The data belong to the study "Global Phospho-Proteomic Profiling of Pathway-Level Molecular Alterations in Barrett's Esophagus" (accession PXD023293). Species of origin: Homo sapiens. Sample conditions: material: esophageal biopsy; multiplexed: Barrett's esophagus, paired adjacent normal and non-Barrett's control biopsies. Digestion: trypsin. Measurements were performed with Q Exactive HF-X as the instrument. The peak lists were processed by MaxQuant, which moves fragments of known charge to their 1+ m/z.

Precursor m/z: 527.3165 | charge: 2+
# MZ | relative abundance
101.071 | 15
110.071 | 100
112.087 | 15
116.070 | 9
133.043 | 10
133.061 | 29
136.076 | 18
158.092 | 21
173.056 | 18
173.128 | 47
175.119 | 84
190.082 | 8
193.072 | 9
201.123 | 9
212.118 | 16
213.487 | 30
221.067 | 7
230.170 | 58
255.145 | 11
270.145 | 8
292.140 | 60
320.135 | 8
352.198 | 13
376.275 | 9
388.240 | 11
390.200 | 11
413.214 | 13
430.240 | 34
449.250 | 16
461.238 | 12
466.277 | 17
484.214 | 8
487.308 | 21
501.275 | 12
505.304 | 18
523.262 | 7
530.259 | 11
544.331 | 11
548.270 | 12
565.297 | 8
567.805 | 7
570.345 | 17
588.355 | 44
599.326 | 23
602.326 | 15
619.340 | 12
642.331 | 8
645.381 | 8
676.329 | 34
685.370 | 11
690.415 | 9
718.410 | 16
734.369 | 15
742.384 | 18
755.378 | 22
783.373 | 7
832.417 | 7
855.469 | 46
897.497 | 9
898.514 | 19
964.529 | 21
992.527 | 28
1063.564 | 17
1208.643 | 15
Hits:
  (+229.16)-GTVTPPPR	0.90
Formula: C44[13C]4H81N12[15N]O13; Share of listed intensity explained: 26%; Cleavages seen: 4 of 7; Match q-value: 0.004; Protein match: Tyrosine-protein kinase ABL1 (ABL1, P00519); Taxon: Homo sapiens; Residues the ladder does not order: G1-T2
Fragment assignments: y1+ (175.119); intact tag (230.170); b4+ (588.355); b3+ (487.308); y1-NH3+ (158.092); b4-H2O+ (570.345); y4+ (466.277); y4-NH3+ (449.250); imm(R-NH3) (112.087); y3-NH3+ (352.198); b2+ (388.240); y2-NH3+ (255.145)